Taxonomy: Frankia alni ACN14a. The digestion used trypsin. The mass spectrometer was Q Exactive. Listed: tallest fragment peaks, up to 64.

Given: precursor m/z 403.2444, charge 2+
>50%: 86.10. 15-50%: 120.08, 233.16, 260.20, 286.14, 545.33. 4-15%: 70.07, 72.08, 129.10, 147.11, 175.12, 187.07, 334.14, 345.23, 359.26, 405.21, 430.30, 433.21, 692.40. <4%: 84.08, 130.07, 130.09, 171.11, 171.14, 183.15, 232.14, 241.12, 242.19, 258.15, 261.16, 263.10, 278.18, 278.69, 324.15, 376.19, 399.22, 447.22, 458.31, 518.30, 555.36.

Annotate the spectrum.
72.08  imm. V
84.08  imm. K-NH3
86.10  imm. L/I
120.08  imm. F
129.10  y1-H2O
130.09  y1-NH3
147.11  y1
171.11  int(AV)
187.07  int(DA)
233.16  a2
242.19  y2-H2O
260.20  y2
261.16  b2
263.10  int(FD)
286.14  int(DAV)
334.14  int(FDA)
359.26  y3
376.19  b3
399.22  int(DAVL)
430.30  y4
433.21  int(FDAV)
447.22  b4
545.33  y5
692.40  y6

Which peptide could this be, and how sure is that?
LFDAVLK, 99%

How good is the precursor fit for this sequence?
The calculated m/z comes out at 403.2445, for an error of -0.4 ppm.

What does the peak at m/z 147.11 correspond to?
The peak at m/z 147.11 comes from y1, that is, the last residue (K), charge 1+.

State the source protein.
Branched-chain amino acid ABC transporter, amino acid-binding protein (FRAAL3527, Q0RJZ0), residues 335 to 341.